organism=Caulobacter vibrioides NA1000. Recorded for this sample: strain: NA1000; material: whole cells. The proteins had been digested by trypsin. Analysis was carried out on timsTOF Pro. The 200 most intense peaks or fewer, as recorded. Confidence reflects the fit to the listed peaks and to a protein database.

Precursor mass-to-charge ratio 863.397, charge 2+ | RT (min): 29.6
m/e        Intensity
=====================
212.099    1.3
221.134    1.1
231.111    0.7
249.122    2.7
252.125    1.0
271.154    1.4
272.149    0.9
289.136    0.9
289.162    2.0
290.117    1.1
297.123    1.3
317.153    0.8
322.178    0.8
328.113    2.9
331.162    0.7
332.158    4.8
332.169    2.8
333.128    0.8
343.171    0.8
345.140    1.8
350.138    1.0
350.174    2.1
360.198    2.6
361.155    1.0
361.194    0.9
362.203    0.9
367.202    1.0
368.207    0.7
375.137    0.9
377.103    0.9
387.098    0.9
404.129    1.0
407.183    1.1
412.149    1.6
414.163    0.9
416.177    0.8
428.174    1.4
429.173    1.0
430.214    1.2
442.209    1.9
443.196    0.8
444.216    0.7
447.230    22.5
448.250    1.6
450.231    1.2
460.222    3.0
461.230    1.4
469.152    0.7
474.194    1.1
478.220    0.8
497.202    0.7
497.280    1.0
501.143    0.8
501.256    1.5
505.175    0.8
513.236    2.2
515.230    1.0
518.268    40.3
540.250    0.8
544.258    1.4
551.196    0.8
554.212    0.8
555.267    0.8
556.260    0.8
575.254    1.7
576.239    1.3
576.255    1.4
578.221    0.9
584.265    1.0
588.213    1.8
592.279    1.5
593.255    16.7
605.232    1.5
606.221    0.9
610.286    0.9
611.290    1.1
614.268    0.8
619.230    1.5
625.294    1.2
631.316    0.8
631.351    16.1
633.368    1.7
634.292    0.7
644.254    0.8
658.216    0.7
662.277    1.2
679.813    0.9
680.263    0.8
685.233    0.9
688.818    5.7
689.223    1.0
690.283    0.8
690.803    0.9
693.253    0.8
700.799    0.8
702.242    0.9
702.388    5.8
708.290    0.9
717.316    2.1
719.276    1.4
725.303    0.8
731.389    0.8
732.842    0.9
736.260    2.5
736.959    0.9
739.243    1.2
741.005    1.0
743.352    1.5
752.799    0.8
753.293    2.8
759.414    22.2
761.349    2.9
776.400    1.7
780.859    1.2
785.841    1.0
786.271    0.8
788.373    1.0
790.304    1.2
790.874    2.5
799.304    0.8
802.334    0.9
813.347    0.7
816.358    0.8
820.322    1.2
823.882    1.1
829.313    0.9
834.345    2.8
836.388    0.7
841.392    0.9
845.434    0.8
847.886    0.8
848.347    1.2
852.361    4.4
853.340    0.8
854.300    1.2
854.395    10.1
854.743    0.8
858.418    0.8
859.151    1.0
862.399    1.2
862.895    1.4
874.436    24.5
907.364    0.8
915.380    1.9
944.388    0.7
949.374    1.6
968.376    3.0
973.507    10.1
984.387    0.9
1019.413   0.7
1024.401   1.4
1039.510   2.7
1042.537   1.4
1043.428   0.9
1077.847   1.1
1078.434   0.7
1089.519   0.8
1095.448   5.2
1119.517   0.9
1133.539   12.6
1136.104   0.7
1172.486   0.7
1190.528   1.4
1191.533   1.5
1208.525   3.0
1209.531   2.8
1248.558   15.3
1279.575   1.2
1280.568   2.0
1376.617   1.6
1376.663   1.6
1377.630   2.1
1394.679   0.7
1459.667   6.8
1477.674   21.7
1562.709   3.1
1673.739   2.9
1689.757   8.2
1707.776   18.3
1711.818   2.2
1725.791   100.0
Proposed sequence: FTTQDC(+57.02)VDGAIASANR, very strong, 99%
PTMs: carbamidomethylation on C6
Molecular formula: C70H112N22O27S
Calculated mass: 1724.7788 Da
Share of listed intensity explained: 68%
Protein match: UrcA family protein (CCNA_03896, A0A0H3IA78)
Position in protein: 59-74
Protein's organism: Caulobacter vibrioides
Residues whose order the peaks leave open: F1-T2, N15-R16
Marked peaks:
231.111,b2-H2O+
249.122,b2+
289.162,y2+
322.178,a3+
331.162,internal-TTQ
332.158,b3-H2O+
343.171,y3-NH3+
345.140,internal-TQD
350.174,b3+
360.198,y3+
447.230,y4+
460.222,b4-H2O+
505.175,internal-TQDC(+57.02)
518.268,y5+
575.254,b5-H2O+
576.239,b5-NH3+
593.255,b5+
631.351,y6+
679.813,y13-H2O++
688.818,y13++
702.388,y7+
736.260,b6-NH3+
753.293,b6+
759.414,y8+
780.859,y15-H2O++
834.345,b7-H2O+
852.361,b7+
854.395,precursor-H2O++
874.436,y9+
949.374,b8-H2O+
973.507,y10+
1024.401,b9+
1095.448,b10+
1133.539,y11+
1190.528,b11-H2O+
1191.533,b11-H2O+ isotope
1208.525,b11+
1209.531,b11+ isotope
1248.558,y12+
1279.575,b12+
1376.617,y13+
1377.630,y13+ isotope
1459.667,y14-H2O+
1477.674,y14+
1725.791,precursor+